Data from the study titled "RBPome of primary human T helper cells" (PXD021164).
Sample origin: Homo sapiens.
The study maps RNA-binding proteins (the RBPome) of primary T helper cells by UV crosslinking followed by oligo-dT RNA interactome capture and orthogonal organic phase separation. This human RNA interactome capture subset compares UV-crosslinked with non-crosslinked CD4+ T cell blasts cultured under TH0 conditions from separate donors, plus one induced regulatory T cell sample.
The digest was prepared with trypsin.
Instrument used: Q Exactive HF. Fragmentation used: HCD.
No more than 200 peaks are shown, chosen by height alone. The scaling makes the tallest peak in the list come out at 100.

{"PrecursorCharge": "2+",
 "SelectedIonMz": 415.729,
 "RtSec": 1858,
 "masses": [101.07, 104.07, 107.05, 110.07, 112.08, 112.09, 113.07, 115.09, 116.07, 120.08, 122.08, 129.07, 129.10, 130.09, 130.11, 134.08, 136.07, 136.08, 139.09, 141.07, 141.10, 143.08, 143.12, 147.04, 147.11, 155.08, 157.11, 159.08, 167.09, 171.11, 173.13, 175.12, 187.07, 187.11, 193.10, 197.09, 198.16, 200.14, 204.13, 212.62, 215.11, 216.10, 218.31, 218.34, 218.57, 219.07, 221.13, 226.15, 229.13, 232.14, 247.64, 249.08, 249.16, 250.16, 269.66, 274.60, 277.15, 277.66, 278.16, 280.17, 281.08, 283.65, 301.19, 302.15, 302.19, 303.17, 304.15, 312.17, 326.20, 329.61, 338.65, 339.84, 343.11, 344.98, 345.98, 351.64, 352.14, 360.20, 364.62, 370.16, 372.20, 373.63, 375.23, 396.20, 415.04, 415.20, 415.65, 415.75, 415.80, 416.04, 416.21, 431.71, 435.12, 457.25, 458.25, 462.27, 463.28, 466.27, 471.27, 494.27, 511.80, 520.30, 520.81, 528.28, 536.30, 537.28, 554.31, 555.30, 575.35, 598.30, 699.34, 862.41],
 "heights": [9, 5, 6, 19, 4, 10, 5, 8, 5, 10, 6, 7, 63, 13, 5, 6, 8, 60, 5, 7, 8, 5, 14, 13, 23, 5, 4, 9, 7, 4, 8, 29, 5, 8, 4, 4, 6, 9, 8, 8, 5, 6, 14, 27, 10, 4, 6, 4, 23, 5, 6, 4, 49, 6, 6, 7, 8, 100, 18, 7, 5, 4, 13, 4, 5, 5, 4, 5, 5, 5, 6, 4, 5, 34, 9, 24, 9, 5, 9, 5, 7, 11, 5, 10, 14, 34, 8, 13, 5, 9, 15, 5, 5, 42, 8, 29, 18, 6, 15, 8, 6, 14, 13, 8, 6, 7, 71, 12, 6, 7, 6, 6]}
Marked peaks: 175.12 = y1, 303.17 = y2, 360.20 = y3, 457.25 = y4, 229.13 = y4 2+, 554.31 = y5, 277.66 = y5 2+, 277.15 = b2, 471.27 = b4, 528.28 = b5, 157.11 = y1-H2O, 537.28 = y5-NH3, 249.16 = a2, 101.07 = imm(Q), 112.09 = imm(R-NH3), 136.08 = imm(Y), 250.16 = a2 iso1, 278.16 = y5 2+ iso1, 458.25 = y4 iso1, 555.30 = y5 iso1
Proposed peptides: {"YIPPGQR": "85%", "anything else": "15%"}
Mods: none; Intensity explained: 36%; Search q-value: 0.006; From protein: Ataxin-2 (ATXN2, Q99700); Protein's organism: Homo sapiens; Measured neutral mass: 829.443 Da; Order taken from the database: Y1-I2